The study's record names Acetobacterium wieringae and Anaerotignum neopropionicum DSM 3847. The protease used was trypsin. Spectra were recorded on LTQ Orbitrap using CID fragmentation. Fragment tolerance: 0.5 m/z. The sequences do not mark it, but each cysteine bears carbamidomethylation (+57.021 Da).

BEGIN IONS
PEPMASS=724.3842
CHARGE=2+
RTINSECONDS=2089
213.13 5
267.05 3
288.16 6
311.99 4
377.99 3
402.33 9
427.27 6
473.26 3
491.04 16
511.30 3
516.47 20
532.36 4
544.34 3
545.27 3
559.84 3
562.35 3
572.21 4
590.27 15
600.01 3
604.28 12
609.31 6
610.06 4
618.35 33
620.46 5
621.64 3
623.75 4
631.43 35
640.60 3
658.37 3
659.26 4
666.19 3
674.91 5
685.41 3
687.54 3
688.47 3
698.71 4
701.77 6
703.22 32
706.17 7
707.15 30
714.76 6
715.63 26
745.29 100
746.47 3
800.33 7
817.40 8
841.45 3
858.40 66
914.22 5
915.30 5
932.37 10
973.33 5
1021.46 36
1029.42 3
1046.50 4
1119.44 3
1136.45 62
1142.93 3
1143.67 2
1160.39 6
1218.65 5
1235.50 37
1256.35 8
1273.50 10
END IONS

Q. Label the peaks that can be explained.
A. 213.13 b2; 288.16 y2; 311.99 b3; 402.33 y3; 427.27 b4; 511.30 y8++; 516.47 y4; 562.35 a5; 572.21 b5-H2O; 590.27 b5; 618.35 y10++; 631.43 y5; 674.91 y11++; 685.41 b6-H2O; 703.22 b6; 715.63 precursor-H2O++; 745.29 y6; 746.47 y6 isotope; 800.33 b7-NH3; 817.40 b7; 841.45 y7-NH3; 858.40 y7; 932.37 b8; 1021.46 y8; 1029.42 b9-NH3; 1046.50 b9; 1119.44 y9-NH3; 1136.45 y9; 1160.39 b10; 1235.50 y10; 1273.50 b11

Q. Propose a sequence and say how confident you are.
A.
1. VLVDYLNDNNLR (0.99)

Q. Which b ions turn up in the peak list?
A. b2, b3, b4, b5, b6, b7, b8, b9, b10 and b11.

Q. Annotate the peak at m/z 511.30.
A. m/z 511.30 is labelled y8++, which refers to the last 8 residues (YLNDNNLR), charge 2+.

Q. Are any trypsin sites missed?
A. It has none.

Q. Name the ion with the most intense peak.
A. What appears at m/z 745.29 is y6, namely the last 6 residues (NDNNLR), charge 1+.